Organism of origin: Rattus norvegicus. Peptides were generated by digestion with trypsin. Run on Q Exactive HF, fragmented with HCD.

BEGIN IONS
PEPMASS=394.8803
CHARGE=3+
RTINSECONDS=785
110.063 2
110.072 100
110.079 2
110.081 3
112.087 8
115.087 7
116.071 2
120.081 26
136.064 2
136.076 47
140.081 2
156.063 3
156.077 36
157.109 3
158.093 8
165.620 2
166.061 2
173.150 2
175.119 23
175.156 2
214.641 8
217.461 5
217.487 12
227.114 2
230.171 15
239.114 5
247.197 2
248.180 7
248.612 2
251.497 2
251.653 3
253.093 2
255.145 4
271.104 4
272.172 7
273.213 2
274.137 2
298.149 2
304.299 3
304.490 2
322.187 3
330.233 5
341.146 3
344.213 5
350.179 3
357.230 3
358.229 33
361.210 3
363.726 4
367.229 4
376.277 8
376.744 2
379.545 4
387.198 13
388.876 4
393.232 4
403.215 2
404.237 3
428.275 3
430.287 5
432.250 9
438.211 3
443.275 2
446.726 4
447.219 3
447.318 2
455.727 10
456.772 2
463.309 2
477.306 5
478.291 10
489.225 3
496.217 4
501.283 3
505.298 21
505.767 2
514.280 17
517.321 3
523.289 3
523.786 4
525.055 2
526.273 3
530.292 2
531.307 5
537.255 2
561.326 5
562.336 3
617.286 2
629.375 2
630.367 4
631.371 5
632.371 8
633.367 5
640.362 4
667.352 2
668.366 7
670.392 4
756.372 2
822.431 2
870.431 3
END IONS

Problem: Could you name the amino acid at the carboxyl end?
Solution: H, that is, histidine.

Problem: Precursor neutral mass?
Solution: Mass (neutral) 1181.619 Da, computed as (m/z − 1.00728) × 3.

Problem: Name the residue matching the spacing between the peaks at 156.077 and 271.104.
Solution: Subtraction gives 115.027, which matches the residue mass of aspartate (D) (115.027).

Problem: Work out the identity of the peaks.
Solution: 156.077 = y1 +H, 271.104 = y2 +D, 496.217 = y4 +PQ, 248.612 = y4++, 822.431 = y7 +AVR, 361.210 = b1 +[TMT6plex]-M, 432.250 = b2 +A, 531.307 = b3 +V, 344.213 = b4++ +R, 456.772 = b6++ +PQ, 514.280 = b7++ +D, 253.093 = y2-H2O, 670.392 = b4-NH3, 505.767 = b7-NH3++, 388.876 = precursor-H2O+++, 341.146 = int PQD, 110.072 = Imm-H, 112.087 = Imm-R-NH3, 230.171 = tag ion

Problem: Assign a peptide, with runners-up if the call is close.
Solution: [TMT6plex]-MAVRPQDH
Posterior probability: 95%

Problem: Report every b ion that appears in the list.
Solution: b1, b2, b3, b4, b6 and b7.

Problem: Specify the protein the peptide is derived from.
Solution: Receptor-type tyrosine-protein phosphatase N2 (Ptprn2, Q63475), residues 663 to 670.